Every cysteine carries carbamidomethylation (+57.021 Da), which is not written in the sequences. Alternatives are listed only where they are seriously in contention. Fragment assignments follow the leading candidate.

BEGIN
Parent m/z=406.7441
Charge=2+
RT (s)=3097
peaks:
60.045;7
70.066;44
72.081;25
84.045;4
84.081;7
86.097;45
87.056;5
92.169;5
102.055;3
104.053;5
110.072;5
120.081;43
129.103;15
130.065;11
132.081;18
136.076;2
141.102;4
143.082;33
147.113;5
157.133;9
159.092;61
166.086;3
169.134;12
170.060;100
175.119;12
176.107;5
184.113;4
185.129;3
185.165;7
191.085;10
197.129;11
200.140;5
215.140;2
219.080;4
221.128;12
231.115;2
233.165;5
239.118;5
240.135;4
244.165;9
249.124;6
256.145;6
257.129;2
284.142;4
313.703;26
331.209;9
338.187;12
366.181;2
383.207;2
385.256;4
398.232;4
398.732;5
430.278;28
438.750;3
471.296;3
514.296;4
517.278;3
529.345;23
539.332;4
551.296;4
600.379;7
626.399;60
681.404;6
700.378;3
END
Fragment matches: 175.119 = y1 +R | 331.209 = y3 +GV | 430.278 = y4 +V | 529.345 = y5 +V | 626.399 = y6 +P | 313.703 = y6^2 | 284.142 = b2 +WP | 383.207 = b3 +V | 256.145 = a2 | 398.232 = parent-17^2 | 70.066 = immonium P | 72.081 = immonium V | 159.092 = immonium W
Peptide matches:
1. WPVVGVR	99%
Modifications: none | Molecular formula: C39H61N11O8 | Calculated mass: 811.4705 Da | Error: +3.9 ppm | Backbone bonds with an ion: 5 of 6 | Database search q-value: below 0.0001 | Organism: Mus musculus | Neutral mass: 811.474 Da | Residues the ladder does not order: G5-V6

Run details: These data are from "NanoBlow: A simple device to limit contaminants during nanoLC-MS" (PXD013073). Source organism: Mus musculus. The protease here was trypsin. Mass spectrometer Q Exactive, fragmentation HCD.